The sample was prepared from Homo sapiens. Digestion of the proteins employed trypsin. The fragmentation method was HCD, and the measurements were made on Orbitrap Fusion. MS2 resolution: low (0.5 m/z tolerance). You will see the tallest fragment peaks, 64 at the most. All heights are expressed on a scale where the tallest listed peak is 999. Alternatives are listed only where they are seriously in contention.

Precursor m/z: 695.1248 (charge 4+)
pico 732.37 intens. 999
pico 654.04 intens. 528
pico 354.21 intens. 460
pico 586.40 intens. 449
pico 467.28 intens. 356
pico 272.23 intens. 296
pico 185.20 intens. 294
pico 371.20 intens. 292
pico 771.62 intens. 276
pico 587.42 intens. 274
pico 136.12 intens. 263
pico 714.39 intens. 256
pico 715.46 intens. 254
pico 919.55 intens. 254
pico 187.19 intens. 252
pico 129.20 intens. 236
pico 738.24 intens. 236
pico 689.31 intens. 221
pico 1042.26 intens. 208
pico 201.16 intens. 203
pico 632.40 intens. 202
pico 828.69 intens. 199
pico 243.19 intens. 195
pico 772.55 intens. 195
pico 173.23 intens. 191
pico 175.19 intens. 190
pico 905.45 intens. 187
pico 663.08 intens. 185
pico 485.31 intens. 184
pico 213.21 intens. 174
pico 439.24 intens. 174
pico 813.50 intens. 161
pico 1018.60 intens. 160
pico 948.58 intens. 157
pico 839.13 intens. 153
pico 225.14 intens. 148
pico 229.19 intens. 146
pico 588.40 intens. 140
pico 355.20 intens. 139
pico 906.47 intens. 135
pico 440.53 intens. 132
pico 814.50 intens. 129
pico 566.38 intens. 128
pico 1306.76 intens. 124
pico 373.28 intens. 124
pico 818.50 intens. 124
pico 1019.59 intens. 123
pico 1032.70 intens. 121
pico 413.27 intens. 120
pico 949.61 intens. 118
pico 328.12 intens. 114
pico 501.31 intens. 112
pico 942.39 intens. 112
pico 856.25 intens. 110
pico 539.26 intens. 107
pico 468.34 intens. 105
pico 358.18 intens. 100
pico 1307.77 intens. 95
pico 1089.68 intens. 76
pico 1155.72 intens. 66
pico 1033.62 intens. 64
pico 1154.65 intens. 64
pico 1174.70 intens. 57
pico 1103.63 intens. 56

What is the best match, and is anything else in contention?
[-17.0265]-QLELVEPSGWIHVPLTDNHKKPTR
Assignment confidence: 99%

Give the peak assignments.
y19-H2O^3 at 732.37 | y11^2 at 654.04 | b3 at 354.21 | b4 at 467.28 | y3^2 at 187.19 | y19^3 at 738.24 | y18^2 at 1042.26 | y14^2 at 828.69 | y1 at 175.19 | a4 at 439.24 | b2 at 225.14 | b3 iso1 at 355.20 | b5 at 566.38 | y11 at 1306.76 | y3 at 373.28 | y4 at 501.31 | b4 iso1 at 468.34 | y11 iso1 at 1307.77

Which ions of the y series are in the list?
y1, y3, y4, y11, y14, y18 and y19.

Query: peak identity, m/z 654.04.
You are looking at y11^2 at m/z 654.04, which corresponds to the last 11 residues (PLTDNHKKPTR), charge 2+.